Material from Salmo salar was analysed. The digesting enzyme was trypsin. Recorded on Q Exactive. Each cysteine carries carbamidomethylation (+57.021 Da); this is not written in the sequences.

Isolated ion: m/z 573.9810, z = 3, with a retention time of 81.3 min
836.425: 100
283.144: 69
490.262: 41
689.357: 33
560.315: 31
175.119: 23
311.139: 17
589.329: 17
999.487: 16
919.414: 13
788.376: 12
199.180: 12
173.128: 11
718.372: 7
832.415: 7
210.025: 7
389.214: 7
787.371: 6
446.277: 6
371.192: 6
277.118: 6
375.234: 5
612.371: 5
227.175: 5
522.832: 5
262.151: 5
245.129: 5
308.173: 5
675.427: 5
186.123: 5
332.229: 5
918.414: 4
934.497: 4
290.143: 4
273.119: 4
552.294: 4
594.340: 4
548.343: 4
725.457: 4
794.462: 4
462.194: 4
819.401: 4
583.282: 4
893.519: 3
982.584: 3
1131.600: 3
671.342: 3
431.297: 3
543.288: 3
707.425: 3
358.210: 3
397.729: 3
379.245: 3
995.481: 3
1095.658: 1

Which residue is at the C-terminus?
Arginine (R)

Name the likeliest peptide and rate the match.
IKIQEIYNEVTVDR [firm, 99%]

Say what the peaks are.
| m/z | ion |
|---|---|
| 175.119 | y1+ |
| 290.143 | y2+ |
| 389.214 | y3+ |
| 490.262 | y4+ |
| 589.329 | y5+ |
| 718.372 | y6+ |
| 832.415 | y7+ |
| 995.481 | y8+ |
| 612.371 | b5+ |
| 725.457 | b6+ |
| 1131.600 | b9+ |
| 273.119 | y2-NH3+ |
| 371.192 | internal IQE |

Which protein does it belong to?
Apolipoprotein B-100 (apoba, A0A1S3SQ44), residues 4289 to 4302.

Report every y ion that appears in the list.
y1, y2, y3, y4, y5, y6, y7 and y8.